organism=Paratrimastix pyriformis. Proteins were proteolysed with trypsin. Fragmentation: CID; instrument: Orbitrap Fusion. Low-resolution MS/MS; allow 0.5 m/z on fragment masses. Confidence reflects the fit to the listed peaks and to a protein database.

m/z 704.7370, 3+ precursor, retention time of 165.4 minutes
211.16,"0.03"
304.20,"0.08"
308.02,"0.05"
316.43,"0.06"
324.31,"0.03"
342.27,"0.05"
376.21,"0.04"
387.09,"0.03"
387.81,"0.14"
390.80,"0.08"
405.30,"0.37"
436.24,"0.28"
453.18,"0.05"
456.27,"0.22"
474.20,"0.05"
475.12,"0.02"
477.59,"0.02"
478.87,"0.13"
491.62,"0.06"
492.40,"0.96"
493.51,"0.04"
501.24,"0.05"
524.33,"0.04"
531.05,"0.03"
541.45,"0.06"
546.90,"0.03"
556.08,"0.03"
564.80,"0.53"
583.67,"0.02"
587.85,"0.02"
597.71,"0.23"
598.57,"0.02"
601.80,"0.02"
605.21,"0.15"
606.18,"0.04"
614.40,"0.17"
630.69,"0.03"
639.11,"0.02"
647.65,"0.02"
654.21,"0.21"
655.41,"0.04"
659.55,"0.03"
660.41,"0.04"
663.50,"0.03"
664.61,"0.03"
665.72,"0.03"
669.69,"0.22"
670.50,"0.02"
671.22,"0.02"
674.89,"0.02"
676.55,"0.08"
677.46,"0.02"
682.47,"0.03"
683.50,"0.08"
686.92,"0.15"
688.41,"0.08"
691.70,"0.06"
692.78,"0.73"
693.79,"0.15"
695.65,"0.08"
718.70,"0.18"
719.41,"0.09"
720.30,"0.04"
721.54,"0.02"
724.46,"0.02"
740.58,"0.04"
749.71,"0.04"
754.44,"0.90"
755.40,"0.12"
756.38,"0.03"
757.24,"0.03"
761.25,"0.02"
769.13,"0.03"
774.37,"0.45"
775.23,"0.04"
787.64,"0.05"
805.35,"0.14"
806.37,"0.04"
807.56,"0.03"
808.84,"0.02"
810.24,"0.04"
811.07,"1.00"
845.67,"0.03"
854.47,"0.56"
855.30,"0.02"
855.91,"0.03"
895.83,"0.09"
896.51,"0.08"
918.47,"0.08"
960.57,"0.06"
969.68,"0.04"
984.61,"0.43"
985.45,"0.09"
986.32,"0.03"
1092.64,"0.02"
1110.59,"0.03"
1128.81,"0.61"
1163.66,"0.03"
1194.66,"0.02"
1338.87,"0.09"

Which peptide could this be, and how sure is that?
#1 [TMT6plex]-VATLC[Carbamidomethyl]PLPLLEALSTER [very strong]

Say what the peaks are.
y(2): 304.20
b(5) 2+: 387.81
y(3): 405.30
b(6) 2+: 436.24
y(4)-H2O: 474.20
y(4)-H2O isotope: 475.12
y(4): 492.40
y(4) isotope: 493.51
b(3): 501.24
y(10) 2+: 564.80
b(9) 2+: 597.71
y(5): 605.21
y(5) isotope: 606.18
b(4): 614.40
b(10) 2+: 654.21
y(12) 2+: 669.69
b(11) 2+: 718.70
b(12) 2+: 754.44
b(5): 774.37
b(5) isotope: 775.23
y(7): 805.35
b(13) 2+: 811.07
b(14) 2+: 854.47
b(15)-H2O 2+ or b(15)-NH3 2+: 896.51
y(8): 918.47
b(7): 984.61
b(7) isotope: 985.45
y(10): 1128.81
b(9): 1194.66
y(12): 1338.87